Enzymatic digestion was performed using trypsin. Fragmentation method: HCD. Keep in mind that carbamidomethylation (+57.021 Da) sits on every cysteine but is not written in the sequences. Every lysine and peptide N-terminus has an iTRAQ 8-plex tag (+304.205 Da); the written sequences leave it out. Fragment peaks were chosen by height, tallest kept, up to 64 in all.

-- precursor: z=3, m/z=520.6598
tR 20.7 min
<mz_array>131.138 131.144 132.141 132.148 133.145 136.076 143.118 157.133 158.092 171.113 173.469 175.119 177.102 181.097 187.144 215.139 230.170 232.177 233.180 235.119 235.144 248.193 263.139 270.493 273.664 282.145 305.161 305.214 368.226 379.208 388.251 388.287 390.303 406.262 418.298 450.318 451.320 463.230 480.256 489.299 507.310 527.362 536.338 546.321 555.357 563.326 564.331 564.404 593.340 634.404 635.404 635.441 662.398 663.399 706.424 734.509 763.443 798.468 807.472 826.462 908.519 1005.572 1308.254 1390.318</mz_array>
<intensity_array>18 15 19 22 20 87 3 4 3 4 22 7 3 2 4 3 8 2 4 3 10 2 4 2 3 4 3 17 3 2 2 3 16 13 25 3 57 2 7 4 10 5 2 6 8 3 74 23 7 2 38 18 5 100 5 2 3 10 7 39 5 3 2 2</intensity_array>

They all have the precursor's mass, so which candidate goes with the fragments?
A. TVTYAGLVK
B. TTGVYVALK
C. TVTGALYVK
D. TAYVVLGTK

The peptide is TTGVYVALK (B). Ion matches (b and y): 2 for A, 9 for B, 3 for C and 2 for D.

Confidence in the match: high
Peak assignments:
663.399,b4
136.076,imm(Y)
564.331,b3
451.320,y1
826.462,b5
635.404,a4
564.404,y2
635.441,y3
305.214,cleaved tag
406.262,b1
798.468,a5
235.144,int VY-CO
507.310,b2
546.321,b3-H2O
263.139,int VY
171.113,int VA
489.299,b2-H2O
143.118,int VA-CO
734.509,y4
536.338,a3